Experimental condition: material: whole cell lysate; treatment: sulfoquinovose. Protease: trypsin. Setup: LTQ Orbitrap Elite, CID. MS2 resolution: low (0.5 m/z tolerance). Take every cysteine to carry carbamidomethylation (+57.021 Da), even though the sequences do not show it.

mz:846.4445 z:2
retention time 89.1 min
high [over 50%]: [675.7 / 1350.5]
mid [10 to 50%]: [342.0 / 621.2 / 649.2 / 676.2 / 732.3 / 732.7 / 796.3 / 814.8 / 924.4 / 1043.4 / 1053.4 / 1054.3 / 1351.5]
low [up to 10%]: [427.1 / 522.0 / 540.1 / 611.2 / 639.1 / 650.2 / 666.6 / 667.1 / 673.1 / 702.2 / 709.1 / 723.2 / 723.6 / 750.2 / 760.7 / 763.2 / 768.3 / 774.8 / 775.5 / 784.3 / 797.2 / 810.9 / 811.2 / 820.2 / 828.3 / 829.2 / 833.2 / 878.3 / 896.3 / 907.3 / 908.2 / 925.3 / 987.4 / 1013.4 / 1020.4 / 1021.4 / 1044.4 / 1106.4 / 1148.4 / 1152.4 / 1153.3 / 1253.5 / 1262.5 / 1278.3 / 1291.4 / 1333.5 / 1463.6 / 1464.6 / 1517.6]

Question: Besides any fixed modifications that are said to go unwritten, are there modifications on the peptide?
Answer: None.

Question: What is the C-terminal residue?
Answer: Arginine, i.e. R.

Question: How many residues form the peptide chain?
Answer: Number of residues: 14.

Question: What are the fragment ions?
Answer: 649.2 = y5, 796.3 = y6 +F, 924.4 = y7 +Q, 1053.4 = y8 +E, 1152.4 = y9 +V, 1253.5 = y10 +T, 1350.5 = y11 +P, 675.7 = y11^2+, 1463.6 = y12 +L, 732.3 = y12^2+, 342.0 = b3 +PML, 540.1 = b5 +PT, 639.1 = b6 +V, 768.3 = b7 +E, 896.3 = b8 +Q, 1043.4 = b9 +F, 1517.6 = b13, 907.3 = y7-NH3, 1333.5 = y11-NH3, 621.2 = b6-H2O, 750.2 = b7-H2O, 878.3 = b8-H2O, 611.2 = a6, 650.2 = y5 13C, 797.2 = y6 13C, 908.2 = y7-NH3 13C, 925.3 = y7 13C, 1044.4 = b9 13C, 1054.3 = y8 13C, 1153.3 = y9 13C, 1351.5 = y11 13C, 1464.6 = y12 13C

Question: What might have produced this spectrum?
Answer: PMLPTVEQFPYTLR, 99%

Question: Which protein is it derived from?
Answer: Polyribonucleotide nucleotidyltransferase (pnp, A0A2Z4YH17, Rhizobium leguminosarum), residues 414 to 427; number of other genes with the same peptide: 1.

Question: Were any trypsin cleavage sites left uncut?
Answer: No, none.

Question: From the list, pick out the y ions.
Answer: y5, y6, y7, y8, y9, y10, y11 and y12.

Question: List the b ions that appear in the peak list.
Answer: b3, b5, b6, b7, b8, b9 and b13.